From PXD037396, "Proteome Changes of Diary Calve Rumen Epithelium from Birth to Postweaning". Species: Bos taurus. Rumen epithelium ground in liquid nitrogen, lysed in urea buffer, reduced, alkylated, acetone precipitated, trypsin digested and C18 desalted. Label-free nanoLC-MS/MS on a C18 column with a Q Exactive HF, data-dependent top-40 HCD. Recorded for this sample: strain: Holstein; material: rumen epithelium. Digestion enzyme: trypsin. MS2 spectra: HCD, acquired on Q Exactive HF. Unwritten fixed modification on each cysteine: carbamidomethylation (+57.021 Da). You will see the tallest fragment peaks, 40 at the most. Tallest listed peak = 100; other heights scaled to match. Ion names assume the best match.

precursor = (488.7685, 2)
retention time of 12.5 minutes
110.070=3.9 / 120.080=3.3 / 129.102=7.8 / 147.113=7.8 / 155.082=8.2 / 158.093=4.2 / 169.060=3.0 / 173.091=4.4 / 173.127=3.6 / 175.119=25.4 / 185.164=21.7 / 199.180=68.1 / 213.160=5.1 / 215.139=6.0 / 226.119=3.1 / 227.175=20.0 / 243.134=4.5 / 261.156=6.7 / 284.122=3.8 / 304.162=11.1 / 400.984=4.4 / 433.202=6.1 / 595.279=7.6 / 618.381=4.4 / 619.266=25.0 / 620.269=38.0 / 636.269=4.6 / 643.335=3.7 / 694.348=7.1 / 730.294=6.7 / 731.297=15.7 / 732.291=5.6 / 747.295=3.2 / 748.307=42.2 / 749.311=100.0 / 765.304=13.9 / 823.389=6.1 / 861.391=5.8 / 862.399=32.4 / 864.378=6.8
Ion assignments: 147.113 y1+, 618.381 y6+, 129.102 y1-H2O+, 173.091 a2+
First choice: EASATGTLVK (confidence 60%)